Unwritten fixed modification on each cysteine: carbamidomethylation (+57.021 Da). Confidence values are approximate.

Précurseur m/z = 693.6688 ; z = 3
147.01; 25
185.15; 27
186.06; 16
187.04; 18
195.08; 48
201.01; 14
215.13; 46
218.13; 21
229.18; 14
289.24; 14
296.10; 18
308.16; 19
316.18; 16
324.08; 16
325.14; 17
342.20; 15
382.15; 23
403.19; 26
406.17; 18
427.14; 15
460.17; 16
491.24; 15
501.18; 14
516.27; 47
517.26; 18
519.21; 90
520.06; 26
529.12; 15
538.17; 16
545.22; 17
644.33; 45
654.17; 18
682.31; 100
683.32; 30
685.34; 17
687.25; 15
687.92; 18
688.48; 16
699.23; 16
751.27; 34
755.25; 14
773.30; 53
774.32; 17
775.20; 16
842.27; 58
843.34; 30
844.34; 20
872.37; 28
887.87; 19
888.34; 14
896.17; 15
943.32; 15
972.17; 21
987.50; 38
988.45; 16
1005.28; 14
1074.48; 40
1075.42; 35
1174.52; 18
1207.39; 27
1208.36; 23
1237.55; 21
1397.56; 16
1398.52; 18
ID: HGPNLYCYSDVEKLNAAK (high, 99%)
Modifications: only the fixed ones
Formula: C91H139N25O29S
Precursor error: -2.2 ppm
Backbone bonds with an ion: 15 of 17
Protein match: Hemopexin (HPX, P02790)
Location: 429-446
Organism: Homo sapiens
Peptide ends: one end was not made by the enzyme
Residues whose order the peaks leave open: H1-G2, P3-N4
Fragment matches:
y1 147.01
b2 195.08
y2-NH3 201.01
y2 218.13
y3 289.24
y4 403.19
b4 406.17
a5 491.24
b5-H2O 501.18
y5 516.27
y5 isotope 517.26
b5 519.21
b5 isotope 520.06
y6 644.33
b11++ or a6 654.17
b6 682.31
b6 isotope 683.32
prec-H2O+++ 687.92
y12++ 699.23
y7 773.30
y7 isotope 774.32
b7 842.27
b7 isotope 843.34
y8 872.37
b15++ 896.17
y16++ 943.32
y9 987.50
y9 isotope 988.45
b8 1005.28
y10 1074.48
y10 isotope 1075.42
b10 1207.39
b10 isotope 1208.36
y11 1237.55
y12 1397.56

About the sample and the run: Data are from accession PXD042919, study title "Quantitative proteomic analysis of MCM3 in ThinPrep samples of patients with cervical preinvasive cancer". Sample origin: Homo sapiens. Sample details: material: cervical cytology cells (ThinPrep liquid-based sample); method: Orbitrap Fusion Lumos, DDA. Digestion protease: trypsin. Low-resolution MS/MS; allow 0.5 m/z on fragment masses.